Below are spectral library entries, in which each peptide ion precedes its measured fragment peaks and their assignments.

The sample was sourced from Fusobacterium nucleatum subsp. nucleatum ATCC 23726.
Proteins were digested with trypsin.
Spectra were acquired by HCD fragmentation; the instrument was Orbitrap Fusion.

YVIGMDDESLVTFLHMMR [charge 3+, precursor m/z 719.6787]
peak_mz 157.0972 i 0.31, peak_mz 171.1130 i 0.14, peak_mz 173.4472 i 0.17, peak_mz 173.4569 i 0.35, peak_mz 175.1079 i 0.24, peak_mz 175.1190 i 0.43 annotation y1+,
peak_mz 179.1431 i 0.17, peak_mz 183.1495 i 0.24, peak_mz 185.0922 i 0.13, peak_mz 185.1651 i 0.14, peak_mz 187.1443 i 0.10, peak_mz 199.1806 i 0.11,
peak_mz 201.1236 i 0.18, peak_mz 203.1028 i 0.10, peak_mz 211.1443 i 0.10, peak_mz 227.1757 i 0.10, peak_mz 228.1346 i 0.10, peak_mz 229.1180 i 0.12,
peak_mz 233.1654 i 0.12, peak_mz 235.1443 i 1.00 annotation a2+, peak_mz 243.1344 i 0.09, peak_mz 245.0767 i 0.09, peak_mz 261.1583 i 0.12, peak_mz 263.1394 i 0.45 annotation b2+,
peak_mz 270.1819 i 0.10 annotation internal VIG, peak_mz 275.2009 i 0.33, peak_mz 277.2166 i 0.29, peak_mz 286.1398 i 0.13, peak_mz 294.2433 i 0.14, peak_mz 305.1612 i 0.11,
peak_mz 343.2350 i 0.09, peak_mz 367.2416 i 0.12, peak_mz 376.1658 i 0.09, peak_mz 429.1261 i 0.09, peak_mz 437.2011 i 0.12 annotation y3+, peak_mz 453.2291 i 0.21,
peak_mz 505.2782 i 0.34, peak_mz 529.3467 i 0.18, peak_mz 530.3049 i 0.09, peak_mz 574.2592 i 0.31 annotation y4+, peak_mz 576.3156 i 0.12, peak_mz 582.2716 i 0.31,
peak_mz 659.3331 i 0.10, peak_mz 687.3435 i 0.25 annotation y5+, peak_mz 689.3997 i 0.12, peak_mz 715.4120 i 0.15, peak_mz 738.3617 i 0.44, peak_mz 795.4695 i 0.10,
peak_mz 834.4136 i 0.21 annotation y6+, peak_mz 839.4081 i 0.42, peak_mz 846.4526 i 0.21, peak_mz 882.9239 i 0.19, peak_mz 935.4603 i 0.79 annotation y7+, peak_mz 943.4185 i 0.10,
peak_mz 983.5106 i 0.21, peak_mz 1034.5281 i 0.49 annotation y8+, peak_mz 1052.6112 i 0.09, peak_mz 1098.5365 i 0.13, peak_mz 1144.5137 i 0.58, peak_mz 1147.6111 i 0.17 annotation y9+,
peak_mz 1233.6373 i 0.28, peak_mz 1234.6421 i 0.66 annotation y10+, peak_mz 1364.6898 i 0.09, peak_mz 1478.7112 i 0.09 annotation y12+
Confidence: firm

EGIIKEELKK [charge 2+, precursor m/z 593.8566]
peak_mz 110.0713 i 0.09, peak_mz 120.0808 i 0.08, peak_mz 129.1023 i 1.00 annotation y1-H2O+, peak_mz 130.0864 i 0.32 annotation y1-NH3+, peak_mz 136.0758 i 0.22, peak_mz 147.1129 i 0.46 annotation y1+,
peak_mz 149.1612 i 0.06, peak_mz 149.1702 i 0.12, peak_mz 149.1798 i 0.09, peak_mz 149.1886 i 0.06, peak_mz 169.0608 i 0.08 annotation b2-H2O+, peak_mz 173.4514 i 0.09,
peak_mz 175.1192 i 0.07, peak_mz 187.0716 i 0.22 annotation b2+, peak_mz 191.1182 i 0.09, peak_mz 199.1810 i 0.05, peak_mz 201.1238 i 0.05, peak_mz 204.1347 i 0.06,
peak_mz 219.1131 i 0.13, peak_mz 233.1652 i 0.09, peak_mz 234.1452 i 0.10, peak_mz 235.1449 i 0.05, peak_mz 239.1142 i 0.07, peak_mz 242.1867 i 0.14,
peak_mz 254.1505 i 0.09, peak_mz 258.1453 i 0.05, peak_mz 261.1597 i 0.06, peak_mz 262.1403 i 0.14, peak_mz 272.1614 i 0.05 annotation a3+, peak_mz 275.2085 i 0.11 annotation y2+,
peak_mz 288.2036 i 0.11, peak_mz 300.1560 i 0.25 annotation b3+, peak_mz 303.1461 i 0.04, peak_mz 333.1773 i 0.09, peak_mz 338.1834 i 0.09, peak_mz 351.2030 i 0.06,
peak_mz 372.1770 i 0.05 annotation internal EEL, peak_mz 375.2248 i 0.10, peak_mz 387.1884 i 0.06 annotation internal KEE, peak_mz 388.2925 i 0.10 annotation y3+, peak_mz 435.1993 i 0.07, peak_mz 444.2828 i 0.06 annotation y7++,
peak_mz 464.7708 i 0.10, peak_mz 480.2477 i 0.05, peak_mz 482.2617 i 0.05, peak_mz 500.2725 i 0.16 annotation internal IKEE, peak_mz 528.2678 i 0.05, peak_mz 529.3350 i 0.09 annotation y9++,
peak_mz 565.3002 i 0.09, peak_mz 584.8514 i 0.15 annotation parent-H2O++, peak_mz 613.3564 i 0.06, peak_mz 628.3682 i 0.14 annotation y5-H2O+, peak_mz 646.3786 i 0.19 annotation y5+, peak_mz 652.3687 i 0.09 annotation b6-H2O+,
peak_mz 733.4014 i 0.06, peak_mz 741.4532 i 0.07, peak_mz 774.4739 i 0.31 annotation y6+, peak_mz 781.4108 i 0.06 annotation b7-H2O+, peak_mz 799.4216 i 0.10 annotation b7+, peak_mz 822.3741 i 0.05,
peak_mz 841.3500 i 0.17, peak_mz 887.5577 i 0.23 annotation y7+, peak_mz 910.4752 i 0.06, peak_mz 912.5052 i 0.05 annotation b8+
Confidence: firm

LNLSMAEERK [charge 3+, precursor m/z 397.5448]
peak_mz 110.0714 i 0.14, peak_mz 120.0808 i 0.66, peak_mz 129.1023 i 0.39 annotation y1-H2O+, peak_mz 130.0864 i 0.22 annotation y1-NH3+, peak_mz 136.0757 i 0.28, peak_mz 138.0913 i 0.10,
peak_mz 141.1023 i 0.13, peak_mz 143.0816 i 0.33, peak_mz 143.1180 i 0.16, peak_mz 147.1129 i 0.35 annotation y1+, peak_mz 149.1602 i 0.09, peak_mz 149.1691 i 0.14,
peak_mz 149.1786 i 0.13, peak_mz 149.1877 i 0.08, peak_mz 155.0816 i 0.12, peak_mz 155.1181 i 0.27, peak_mz 157.1337 i 0.19, peak_mz 158.0925 i 0.09,
peak_mz 159.1130 i 0.17, peak_mz 171.1492 i 0.08, peak_mz 173.0923 i 0.11, peak_mz 173.1287 i 0.19, peak_mz 175.1191 i 0.40, peak_mz 177.1024 i 0.18,
peak_mz 183.0766 i 0.08, peak_mz 183.1130 i 0.73, peak_mz 191.0851 i 0.21, peak_mz 200.1396 i 0.74 annotation a2+, peak_mz 201.0871 i 0.13, peak_mz 201.1237 i 0.25,
peak_mz 211.1080 i 0.34 annotation b2-NH3+, peak_mz 215.1394 i 0.08, peak_mz 219.0803 i 0.13, peak_mz 228.1346 i 0.42 annotation b2+, peak_mz 252.1345 i 0.13, peak_mz 266.1504 i 0.07,
peak_mz 276.1672 i 0.13, peak_mz 278.1141 i 0.08, peak_mz 280.1293 i 0.07, peak_mz 286.1514 i 0.07, peak_mz 286.1879 i 0.15 annotation y2-NH3+, peak_mz 297.1566 i 0.13,
peak_mz 298.1404 i 0.09, peak_mz 303.2145 i 0.23 annotation y2+, peak_mz 304.1621 i 0.36, peak_mz 307.1440 i 0.18, peak_mz 316.6722 i 0.08 annotation y5++, peak_mz 389.2511 i 0.22,
peak_mz 415.2306 i 0.08 annotation y3-NH3+, peak_mz 432.2571 i 0.48 annotation y3+, peak_mz 433.2053 i 0.18, peak_mz 454.2126 i 0.08, peak_mz 503.2916 i 0.08, peak_mz 504.2424 i 0.48,
peak_mz 543.2894 i 0.07 annotation y4-H2O+, peak_mz 561.2999 i 0.32 annotation y4+, peak_mz 593.3417 i 0.11, peak_mz 614.3268 i 0.07 annotation y5-H2O+, peak_mz 615.3137 i 0.09 annotation y5-NH3+, peak_mz 632.3371 i 1.00 annotation y5+,
peak_mz 635.2831 i 0.26, peak_mz 722.3148 i 0.46, peak_mz 763.3778 i 0.47 annotation y6+, peak_mz 850.4094 i 0.75 annotation y7+
Confidence: firm

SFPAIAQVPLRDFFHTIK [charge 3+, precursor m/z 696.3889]
peak_mz 157.1340 i 0.08, peak_mz 162.0918 i 0.08, peak_mz 169.0976 i 0.68, peak_mz 173.1289 i 0.10, peak_mz 173.4486 i 0.07, peak_mz 185.1288 i 0.08,
peak_mz 187.1082 i 0.25, peak_mz 200.1036 i 0.11, peak_mz 200.1399 i 0.09, peak_mz 201.1241 i 0.07, peak_mz 207.1134 i 1.00 annotation a2+, peak_mz 215.1033 i 0.10,
peak_mz 235.1084 i 0.14 annotation b2+, peak_mz 260.1978 i 0.14 annotation y2+, peak_mz 263.1035 i 0.08, peak_mz 282.1823 i 0.24 annotation internal PAI, peak_mz 284.1252 i 0.16, peak_mz 302.1359 i 0.08,
peak_mz 313.1883 i 0.10 annotation internal IAQ, peak_mz 353.2197 i 0.09 annotation internal PAIA, peak_mz 361.2462 i 0.17 annotation y3+, peak_mz 481.2793 i 0.08 annotation y4-NH3+, peak_mz 498.3057 i 0.07 annotation y4+, peak_mz 501.2689 i 0.07,
peak_mz 618.3511 i 0.10 annotation y16+++, peak_mz 637.8604 i 0.09, peak_mz 647.8422 i 0.07, peak_mz 648.3421 i 0.11, peak_mz 687.4019 i 0.07, peak_mz 704.3848 i 0.10,
peak_mz 704.8835 i 0.12, peak_mz 713.3889 i 0.08 annotation b13-NH3++, peak_mz 733.4241 i 0.07, peak_mz 739.9017 i 0.08, peak_mz 746.9151 i 0.07, peak_mz 747.4166 i 0.08,
peak_mz 749.4091 i 0.07, peak_mz 750.9230 i 0.07 annotation y12++, peak_mz 751.4241 i 0.09 annotation y12++ isotope, peak_mz 765.4185 i 0.10, peak_mz 775.4345 i 0.10, peak_mz 777.4352 i 0.08 annotation y13-H2O++,
peak_mz 786.4415 i 0.22 annotation y13++, peak_mz 786.9428 i 0.36 annotation y13++ isotope, peak_mz 788.9306 i 0.13, peak_mz 797.9376 i 0.07, peak_mz 833.9789 i 0.07 annotation y14-H2O++, peak_mz 834.4794 i 0.09 annotation y14-H2O++ isotope,
peak_mz 842.9836 i 0.25 annotation y14++, peak_mz 843.4851 i 0.38 annotation y14++ isotope, peak_mz 848.4590 i 0.09, peak_mz 869.9989 i 0.09, peak_mz 878.5025 i 0.24 annotation y15++, peak_mz 879.0038 i 0.40 annotation y15++ isotope,
peak_mz 927.0288 i 0.10 annotation y16++, peak_mz 927.5292 i 0.18 annotation y16++ isotope, peak_mz 979.4969 i 0.12, peak_mz 1074.5774 i 0.08, peak_mz 1187.6588 i 0.07, peak_mz 1188.6630 i 0.07,
peak_mz 1256.6946 i 0.07 annotation y10-NH3+, peak_mz 1258.6985 i 0.10, peak_mz 1273.7097 i 0.23 annotation y10+, peak_mz 1355.7545 i 0.14 annotation y11-NH3+
Confidence: firm